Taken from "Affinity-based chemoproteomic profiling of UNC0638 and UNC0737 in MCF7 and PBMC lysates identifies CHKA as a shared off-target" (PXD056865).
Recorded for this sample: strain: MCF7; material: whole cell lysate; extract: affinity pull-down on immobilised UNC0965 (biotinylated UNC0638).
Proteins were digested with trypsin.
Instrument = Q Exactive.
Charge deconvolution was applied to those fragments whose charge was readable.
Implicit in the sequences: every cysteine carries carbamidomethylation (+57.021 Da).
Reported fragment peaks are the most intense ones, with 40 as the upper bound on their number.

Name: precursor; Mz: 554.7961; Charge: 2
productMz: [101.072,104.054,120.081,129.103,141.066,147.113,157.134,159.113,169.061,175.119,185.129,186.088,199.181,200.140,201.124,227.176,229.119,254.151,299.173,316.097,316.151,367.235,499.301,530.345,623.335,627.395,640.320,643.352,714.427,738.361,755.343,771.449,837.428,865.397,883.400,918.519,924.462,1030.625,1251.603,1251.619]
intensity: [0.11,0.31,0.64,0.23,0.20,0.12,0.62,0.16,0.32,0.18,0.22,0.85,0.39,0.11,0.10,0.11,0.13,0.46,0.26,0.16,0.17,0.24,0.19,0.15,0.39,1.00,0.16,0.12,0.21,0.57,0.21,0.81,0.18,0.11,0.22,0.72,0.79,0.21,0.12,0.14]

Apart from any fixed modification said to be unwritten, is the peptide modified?
No modification to report.

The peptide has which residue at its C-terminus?
Residue: arginine (R).

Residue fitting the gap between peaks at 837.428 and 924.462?
The spacing comes out at 87.034. That corresponds to serine (S), residue mass 87.032.

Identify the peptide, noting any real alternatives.
ALSVDMAVFR
Assignment confidence: confident, 99%

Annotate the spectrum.
175.119 y1 | 623.335 y5 | 738.361 y6 | 837.428 y7 | 924.462 y8 | 185.129 b2 | 254.151 b3-H2O | 157.134 a2 | 104.054 imm(M) | 120.081 imm(F)

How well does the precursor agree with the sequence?
Calculated m/z: 554.7946; error: +2.7 ppm.

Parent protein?
TBC1 domain family member 30 (TBC1D30, Q9Y2I9), residues 382 to 391.

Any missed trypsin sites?
No missed cleavages.

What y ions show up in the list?
y1, y5, y6, y7 and y8.